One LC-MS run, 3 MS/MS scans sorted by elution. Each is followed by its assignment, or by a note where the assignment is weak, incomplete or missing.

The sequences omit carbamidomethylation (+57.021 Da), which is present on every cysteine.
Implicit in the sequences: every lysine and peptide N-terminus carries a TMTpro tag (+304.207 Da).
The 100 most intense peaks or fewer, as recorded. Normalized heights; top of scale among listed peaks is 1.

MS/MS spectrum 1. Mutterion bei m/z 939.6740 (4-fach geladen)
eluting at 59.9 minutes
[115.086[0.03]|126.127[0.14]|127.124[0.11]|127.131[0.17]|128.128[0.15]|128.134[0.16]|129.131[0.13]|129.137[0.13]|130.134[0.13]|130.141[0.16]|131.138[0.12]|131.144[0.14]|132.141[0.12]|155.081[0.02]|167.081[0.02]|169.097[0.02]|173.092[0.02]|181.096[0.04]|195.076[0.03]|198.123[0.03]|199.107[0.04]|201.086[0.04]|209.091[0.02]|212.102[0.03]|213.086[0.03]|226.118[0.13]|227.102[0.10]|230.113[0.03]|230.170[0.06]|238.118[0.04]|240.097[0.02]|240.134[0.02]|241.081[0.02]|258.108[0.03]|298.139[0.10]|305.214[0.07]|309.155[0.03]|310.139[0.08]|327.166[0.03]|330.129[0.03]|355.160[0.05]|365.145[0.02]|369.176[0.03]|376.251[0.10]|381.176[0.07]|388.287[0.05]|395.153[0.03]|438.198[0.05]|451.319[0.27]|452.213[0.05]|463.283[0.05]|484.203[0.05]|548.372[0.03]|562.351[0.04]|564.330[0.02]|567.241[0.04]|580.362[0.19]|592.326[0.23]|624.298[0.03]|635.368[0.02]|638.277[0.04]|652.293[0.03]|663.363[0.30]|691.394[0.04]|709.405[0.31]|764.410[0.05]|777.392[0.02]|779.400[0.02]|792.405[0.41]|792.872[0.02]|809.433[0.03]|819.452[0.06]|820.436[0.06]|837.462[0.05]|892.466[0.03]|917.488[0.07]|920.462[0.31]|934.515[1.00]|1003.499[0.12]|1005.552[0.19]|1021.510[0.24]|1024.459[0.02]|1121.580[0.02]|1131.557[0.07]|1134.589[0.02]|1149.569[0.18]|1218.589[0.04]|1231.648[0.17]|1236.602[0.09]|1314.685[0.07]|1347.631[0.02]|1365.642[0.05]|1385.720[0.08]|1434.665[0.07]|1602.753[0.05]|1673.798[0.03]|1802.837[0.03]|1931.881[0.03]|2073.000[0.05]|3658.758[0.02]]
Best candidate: ASEAEQTQSES[+79.9663]PAAEEATAAT[+79.9663]PEAPQEEK (confidence 98%)
Modifications: phosphorylation on S11 and phosphorylation on T21
Molecular formula: C137[13C]14H243N35[15N]4O67P2
Theoretical neutral mass: 3754.6633 Da
Bonds covered: 18 of 28
Fragment assignments:
y1: 451.319
y2: 580.362
y3: 709.405
y4: 837.462
y5: 934.515
y6: 1005.552
y7: 1134.589
y8: 1231.648
b1: 376.251
b2: 463.283
b3: 592.326
b4: 663.363
b5: 792.405
b6: 920.462
b7: 1021.510
b8: 1149.569
b9: 1236.602
b10: 1365.642
y2-H2O: 562.351
y3-H2O: 691.394
y4-H2O: 819.452
y4-NH3: 820.436
y5-NH3: 917.488
y9-H3PO4: 1314.685
y10-H3PO4: 1385.720
y12-H3PO4++: 779.400
b7-H2O: 1003.499
b8-H2O: 1131.557
b9-H2O: 1218.589
b10-H2O: 1347.631
b11-H3PO4: 1434.665
b13-H3PO4: 1602.753
b14-H3PO4: 1673.798
b15-H3PO4: 1802.837
b16-H3PO4: 1931.881
a3: 564.330
a4: 635.368
a5: 764.410
a6: 892.466
a8: 1121.580
int AT-H2O: 155.081
int PA: 169.097
int AT: 173.092
int PQ-CO: 198.123
int PE-CO: 199.107
int EA: 201.086
int PE-H2O: 209.091
int QT-H2O: 212.102
int PQ: 226.118
int PE: 227.102
int QT: 230.113
int EQ-H2O: 240.097
int PAA: 240.134
int EQ: 258.108
int PEA: 298.139
int EAE: 330.129
int PQE: 355.160
int PAAE: 369.176
int PQEE: 484.203
int PEAPQE: 652.293
cleaved tag: 305.214
reporter: 126.127
reporter: 127.124
reporter: 127.131
reporter: 128.128
reporter: 128.134
reporter: 129.131
reporter: 129.137
reporter: 130.134
reporter: 130.141
reporter: 131.138
reporter: 131.144
reporter: 132.141

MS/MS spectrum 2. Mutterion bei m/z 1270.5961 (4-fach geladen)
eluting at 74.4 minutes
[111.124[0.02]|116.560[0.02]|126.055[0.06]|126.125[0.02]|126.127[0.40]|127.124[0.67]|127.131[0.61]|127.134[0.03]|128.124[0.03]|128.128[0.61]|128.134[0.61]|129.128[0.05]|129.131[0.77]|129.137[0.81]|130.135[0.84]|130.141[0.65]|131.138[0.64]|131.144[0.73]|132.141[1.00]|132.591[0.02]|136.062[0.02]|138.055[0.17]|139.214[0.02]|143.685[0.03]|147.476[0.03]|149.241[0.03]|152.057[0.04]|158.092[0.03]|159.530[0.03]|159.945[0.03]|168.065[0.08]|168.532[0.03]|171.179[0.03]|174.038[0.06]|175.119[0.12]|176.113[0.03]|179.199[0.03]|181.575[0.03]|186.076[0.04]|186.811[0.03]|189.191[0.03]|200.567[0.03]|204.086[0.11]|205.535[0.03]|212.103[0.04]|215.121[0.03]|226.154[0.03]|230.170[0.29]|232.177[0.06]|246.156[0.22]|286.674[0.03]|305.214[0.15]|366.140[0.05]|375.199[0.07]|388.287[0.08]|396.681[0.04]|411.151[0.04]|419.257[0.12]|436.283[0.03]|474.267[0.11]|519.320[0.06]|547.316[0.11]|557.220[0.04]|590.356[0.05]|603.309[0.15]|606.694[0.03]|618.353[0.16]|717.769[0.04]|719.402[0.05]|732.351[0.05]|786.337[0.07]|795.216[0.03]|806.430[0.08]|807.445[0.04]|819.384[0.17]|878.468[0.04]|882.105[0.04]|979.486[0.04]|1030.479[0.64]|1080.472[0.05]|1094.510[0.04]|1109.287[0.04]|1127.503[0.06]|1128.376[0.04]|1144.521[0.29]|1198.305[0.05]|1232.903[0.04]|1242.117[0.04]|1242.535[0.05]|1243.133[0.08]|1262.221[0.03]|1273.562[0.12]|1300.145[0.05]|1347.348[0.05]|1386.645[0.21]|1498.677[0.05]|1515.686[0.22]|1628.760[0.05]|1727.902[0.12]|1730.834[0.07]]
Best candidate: NQATSASSEKDNDDDQS[+79.9663]DKGTYTIELENPNSEEVEAR (confidence 45%); or NQATSAS[+79.9663]SEKDNDDDQSDKGTYTIELENPNSEEVEAR (confidence 20%); or NQATSASSEKDNDDDQSDKGT[+79.9663]YTIELENPNSEEVEAR (confidence 15%); or NQATSASS[+79.9663]EKDNDDDQSDKGTYTIELENPNSEEVEAR (confidence 10%)
The doubt is over which residue is modified.
Fragment assignments (top candidate):
y1: 175.119
y2: 246.156
y3: 375.199
y4: 474.267
y5: 603.309
y6: 732.351
y7: 819.384
y9: 1030.479
y10: 1144.521
y11: 1273.562
y12: 1386.645
y13: 1515.686
y14: 1628.760
b1: 419.257
b2: 547.316
b3: 618.353
b4: 719.402
b5: 806.430
b11: 1727.902
y1-NH3: 158.092
y10-NH3: 1127.503
y13-NH3: 1498.677
a2: 519.320
a3: 590.356
int NP: 212.103
int PNSEE: 557.220
cleaved tag: 305.214
reporter: 126.125
reporter: 126.127
reporter: 127.124
reporter: 127.131
reporter: 127.134
reporter: 128.124
reporter: 128.128
reporter: 128.134
reporter: 129.128
reporter: 129.131
reporter: 129.137
reporter: 130.135
reporter: 130.141
reporter: 131.138
reporter: 131.144
reporter: 132.141

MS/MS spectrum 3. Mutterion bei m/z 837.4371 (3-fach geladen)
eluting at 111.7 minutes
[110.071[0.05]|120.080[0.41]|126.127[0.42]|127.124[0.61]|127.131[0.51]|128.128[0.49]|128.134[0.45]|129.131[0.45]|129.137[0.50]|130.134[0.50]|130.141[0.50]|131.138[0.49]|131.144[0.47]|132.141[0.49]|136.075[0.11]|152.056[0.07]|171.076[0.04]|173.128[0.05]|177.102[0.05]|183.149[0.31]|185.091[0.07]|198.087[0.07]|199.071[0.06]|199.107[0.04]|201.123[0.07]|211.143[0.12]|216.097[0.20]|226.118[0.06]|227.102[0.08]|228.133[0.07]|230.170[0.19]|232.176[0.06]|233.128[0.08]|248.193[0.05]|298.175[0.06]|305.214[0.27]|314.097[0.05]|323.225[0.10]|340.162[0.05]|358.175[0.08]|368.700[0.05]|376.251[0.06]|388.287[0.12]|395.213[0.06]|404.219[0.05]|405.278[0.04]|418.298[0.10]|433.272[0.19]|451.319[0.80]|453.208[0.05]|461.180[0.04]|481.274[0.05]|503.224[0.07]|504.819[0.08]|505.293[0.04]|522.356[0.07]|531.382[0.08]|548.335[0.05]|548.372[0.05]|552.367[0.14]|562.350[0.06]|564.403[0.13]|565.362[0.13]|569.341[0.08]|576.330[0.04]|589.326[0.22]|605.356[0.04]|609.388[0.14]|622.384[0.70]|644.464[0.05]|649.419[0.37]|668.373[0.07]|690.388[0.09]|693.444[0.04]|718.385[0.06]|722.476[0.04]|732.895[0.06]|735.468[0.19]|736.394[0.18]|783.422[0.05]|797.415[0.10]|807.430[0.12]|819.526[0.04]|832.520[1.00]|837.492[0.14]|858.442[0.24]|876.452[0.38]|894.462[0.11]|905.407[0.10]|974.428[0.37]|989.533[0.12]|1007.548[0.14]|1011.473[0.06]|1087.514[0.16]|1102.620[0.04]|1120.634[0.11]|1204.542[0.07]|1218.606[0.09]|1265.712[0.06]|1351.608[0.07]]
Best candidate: QSS[+79.9663]FASLLNTNMPIGNK (confidence 60%); or QS[+79.9663]SFASLLNTNMPIGNK (confidence 35%)
The doubt is over which residue is modified.
Fragment assignments (top candidate):
y1: 451.319
y2: 565.362
y3: 622.384
y4: 735.468
y5: 832.520
b1: 433.272
b5: 905.407
b8: 1218.606
y2-NH3: 548.335
y3-NH3: 605.356
b3-H3PO4: 589.326
b4-H3PO4: 736.394
b5-H3PO4: 807.430
b6-H3PO4: 894.462
b6-H2O: 974.428
b7-H3PO4: 1007.548
b7-H2O: 1087.514
b8-H3PO4: 1120.634
a1: 405.278
int SL-CO: 173.128
int PI-CO: 183.149
int NT-H2O: 198.087
int SL: 201.123
int PI: 211.143
int NT: 216.097
int LN: 228.133
int NTNM: 461.180
imm F: 120.080
cleaved tag: 305.214
reporter: 126.127
reporter: 127.124
reporter: 127.131
reporter: 128.128
reporter: 128.134
reporter: 129.131
reporter: 129.137
reporter: 130.134
reporter: 130.141
reporter: 131.138
reporter: 131.144
reporter: 132.141

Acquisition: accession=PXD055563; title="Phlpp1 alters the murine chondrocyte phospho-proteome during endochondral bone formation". Taxon: Mus musculus. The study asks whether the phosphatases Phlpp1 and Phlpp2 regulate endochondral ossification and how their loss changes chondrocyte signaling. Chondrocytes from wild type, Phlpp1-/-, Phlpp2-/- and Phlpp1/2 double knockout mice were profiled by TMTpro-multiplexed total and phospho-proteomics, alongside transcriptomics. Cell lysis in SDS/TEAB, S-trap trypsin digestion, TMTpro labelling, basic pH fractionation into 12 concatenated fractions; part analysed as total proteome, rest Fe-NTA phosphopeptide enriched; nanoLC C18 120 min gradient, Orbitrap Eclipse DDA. Experimental condition: material: chondrocytes; extract: phosphopeptide enriched (Fe-NTA); fraction: 10. Digestion: trypsin.